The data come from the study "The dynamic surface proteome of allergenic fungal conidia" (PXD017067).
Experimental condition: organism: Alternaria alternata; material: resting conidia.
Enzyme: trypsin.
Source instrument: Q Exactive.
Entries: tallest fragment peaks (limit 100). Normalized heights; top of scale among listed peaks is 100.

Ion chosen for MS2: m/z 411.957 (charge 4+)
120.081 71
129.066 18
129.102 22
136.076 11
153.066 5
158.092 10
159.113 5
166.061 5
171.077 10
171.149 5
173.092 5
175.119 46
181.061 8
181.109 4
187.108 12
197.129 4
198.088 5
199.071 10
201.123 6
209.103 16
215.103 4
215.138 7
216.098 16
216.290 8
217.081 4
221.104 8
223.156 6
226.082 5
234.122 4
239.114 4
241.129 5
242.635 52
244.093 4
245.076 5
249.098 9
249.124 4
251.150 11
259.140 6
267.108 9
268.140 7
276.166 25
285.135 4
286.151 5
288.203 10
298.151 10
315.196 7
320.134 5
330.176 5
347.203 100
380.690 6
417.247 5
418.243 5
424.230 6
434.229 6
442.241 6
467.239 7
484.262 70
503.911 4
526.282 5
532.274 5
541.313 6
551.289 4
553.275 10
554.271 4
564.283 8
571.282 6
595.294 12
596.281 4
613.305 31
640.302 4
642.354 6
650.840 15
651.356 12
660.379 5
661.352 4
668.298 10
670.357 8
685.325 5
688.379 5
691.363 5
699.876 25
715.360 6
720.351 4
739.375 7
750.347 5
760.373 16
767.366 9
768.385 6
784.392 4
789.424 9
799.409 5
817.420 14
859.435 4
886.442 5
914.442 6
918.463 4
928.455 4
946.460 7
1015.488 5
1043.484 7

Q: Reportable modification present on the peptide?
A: The answer is no.

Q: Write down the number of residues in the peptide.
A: Number of residues: 14.

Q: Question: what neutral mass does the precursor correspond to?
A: Take the m/z, subtract 1.00728, multiply what remains by 4, and you get 1643.799 Da.

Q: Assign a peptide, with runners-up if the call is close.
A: TNEGVREVFEHATR (secure)

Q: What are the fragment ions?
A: imm(F) at 120.081, y1-NH3 at 158.092, internal AT at 173.092, y1 at 175.119, internal HA-CO at 181.109, b2-H2O at 198.088, b2-NH3 at 199.071, internal HA at 209.103, b2 at 216.098, internal NE-H2O at 226.082, y4-NH3++ at 234.122, internal EH-CO at 239.114, y4++ at 242.635, internal NE at 244.093, internal EH-H2O at 249.098, y2-NH3 at 259.140, internal EH at 267.108, internal RE-H2O at 268.140, y2 at 276.166, internal RE at 286.151, y5-H2O++ at 298.151, y3-NH3 at 330.176, y3 at 347.203, y6++ at 380.690, y11+++ at 434.229, internal EGVR at 442.241, y4-NH3 at 467.239, y4 at 484.262, y9-NH3++ at 564.283, y5-H2O at 595.294, y5-NH3 at 596.281, y5 at 613.305, b6-NH3 at 640.302, y11++ at 650.840, b12++ at 685.325, y12++ at 715.360, y6 at 760.373, y7 at 859.435, b9-NH3 at 1015.488

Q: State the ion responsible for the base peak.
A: m/z 347.203 is y3: the last 3 residues (ATR), charge 1+.

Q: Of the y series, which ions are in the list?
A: y1, y2, y3, y4, y5, y6, y7, y11 and y12.